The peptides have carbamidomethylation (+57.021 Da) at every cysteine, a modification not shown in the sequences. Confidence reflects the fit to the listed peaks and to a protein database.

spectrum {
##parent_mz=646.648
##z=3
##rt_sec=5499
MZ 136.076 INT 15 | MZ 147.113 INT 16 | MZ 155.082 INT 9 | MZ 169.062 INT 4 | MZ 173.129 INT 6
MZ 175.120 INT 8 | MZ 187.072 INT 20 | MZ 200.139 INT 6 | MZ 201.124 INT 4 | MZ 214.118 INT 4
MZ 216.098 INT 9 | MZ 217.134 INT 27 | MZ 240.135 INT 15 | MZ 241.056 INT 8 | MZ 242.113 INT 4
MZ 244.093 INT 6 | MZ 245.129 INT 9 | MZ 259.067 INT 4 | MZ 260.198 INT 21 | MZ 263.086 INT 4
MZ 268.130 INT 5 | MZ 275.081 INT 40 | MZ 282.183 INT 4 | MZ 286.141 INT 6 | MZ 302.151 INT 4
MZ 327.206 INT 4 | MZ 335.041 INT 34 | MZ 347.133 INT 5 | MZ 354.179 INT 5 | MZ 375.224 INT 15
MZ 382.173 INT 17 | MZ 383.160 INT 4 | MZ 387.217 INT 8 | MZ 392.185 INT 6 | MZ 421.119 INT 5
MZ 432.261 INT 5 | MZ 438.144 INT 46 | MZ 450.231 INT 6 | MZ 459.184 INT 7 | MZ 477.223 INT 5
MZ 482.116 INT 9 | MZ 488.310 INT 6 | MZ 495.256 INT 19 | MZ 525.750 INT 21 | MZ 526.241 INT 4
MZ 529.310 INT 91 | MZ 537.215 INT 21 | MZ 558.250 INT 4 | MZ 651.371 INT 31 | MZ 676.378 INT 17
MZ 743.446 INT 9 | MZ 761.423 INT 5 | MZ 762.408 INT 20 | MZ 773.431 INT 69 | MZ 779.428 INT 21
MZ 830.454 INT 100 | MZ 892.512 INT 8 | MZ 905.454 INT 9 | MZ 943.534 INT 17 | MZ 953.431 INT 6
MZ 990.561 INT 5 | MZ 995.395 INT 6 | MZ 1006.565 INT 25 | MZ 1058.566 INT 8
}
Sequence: NCYVSQQDLGPFPSGIR 0.99
Modifications: only the fixed ones
Chemical formula: C84H128N24O27S
Matched intensity: 56%
Cleavages seen: 11 of 16
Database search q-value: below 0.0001
Species: Mus musculus
Order taken from the database: N1-C2, S5-Q7, S14-I16
Annotated peaks:
mz,ion
136.076,Imm-Y
155.082,int. GP
175.120,y(1)+
216.098,int. SQ
217.134,int. PF-CO
242.113,int. PSG
244.093,int. QD
245.129,int. PF
275.081,b(2)+
286.141,int. DLG
302.151,int. GPF
387.217,y(7)++
421.119,b(3)-NH3+
432.261,y(4)+
438.144,b(3)+
459.184,int. SQQD
529.310,y(5)+
537.215,b(4)+
676.378,y(6)+
773.431,y(7)+
830.454,y(8)+
943.534,y(9)+
995.395,b(8)+
1058.566,y(10)+

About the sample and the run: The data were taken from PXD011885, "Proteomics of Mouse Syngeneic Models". Sample species: Mus musculus. Experimental condition: strain: F9; tumor type: teratocarcinoma; extract: membrane-enriched fraction. Protease for the digest: trypsin. Fragmentation: HCD; instrument: Q Exactive.